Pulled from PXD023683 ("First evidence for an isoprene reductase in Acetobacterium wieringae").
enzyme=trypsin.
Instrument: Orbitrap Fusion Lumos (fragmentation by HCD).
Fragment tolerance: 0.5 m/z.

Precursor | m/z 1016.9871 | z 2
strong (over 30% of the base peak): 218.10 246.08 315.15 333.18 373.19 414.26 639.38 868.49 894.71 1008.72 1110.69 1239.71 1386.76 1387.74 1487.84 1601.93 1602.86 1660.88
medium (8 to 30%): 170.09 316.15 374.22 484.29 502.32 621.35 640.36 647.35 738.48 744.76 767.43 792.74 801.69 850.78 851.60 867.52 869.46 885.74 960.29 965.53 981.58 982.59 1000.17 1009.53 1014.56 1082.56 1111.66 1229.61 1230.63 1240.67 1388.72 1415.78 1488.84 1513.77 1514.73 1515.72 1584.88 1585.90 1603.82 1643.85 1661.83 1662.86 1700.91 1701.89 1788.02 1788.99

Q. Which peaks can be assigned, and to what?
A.
y3 +PEK	373.19
y4 +E	502.32
y5 +H	639.38
y6 +K	767.43
y7 +T	868.49
y8 +I	981.58
y9 +E	1110.69
y10 +E	1239.71
y11 +F	1386.76
y12 +T	1487.84
y12^2	744.76
y13 +N	1601.93
y13^2	801.69
y14 +V	1700.91
y15 +S	1788.02
y15^2	894.71
y16^2 +M	960.29
b2 +NM	246.08
b3 +S	333.18
b6 +VNT	647.35
b14	1660.88
y4-H2O	484.29
y5-H2O	621.35
y13-NH3	1584.88
y15-H2O^2	885.74
b3-H2O	315.15
b4-H2O	414.26
b13-H2O	1513.77
b14-NH3	1643.85
a2	218.10
y3 isotope	374.22
y5 isotope	640.36
y7 isotope	869.46
y8 isotope	982.59
y9 isotope	1111.66
y10 isotope	1240.67
y11 isotope	1387.74
y12 isotope	1488.84
y13-NH3 isotope	1585.90
y13 isotope	1602.86
b14 isotope	1661.83
y15 isotope	1788.99

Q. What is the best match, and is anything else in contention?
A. NMSVNTFEEITKHEPEK, secure

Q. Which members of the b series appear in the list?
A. b2, b3, b6 and b14.

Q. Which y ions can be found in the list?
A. y3, y4, y5, y6, y7, y8, y9, y10, y11, y12, y13, y14, y15 and y16.

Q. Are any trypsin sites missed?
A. Yes, 1: after K12.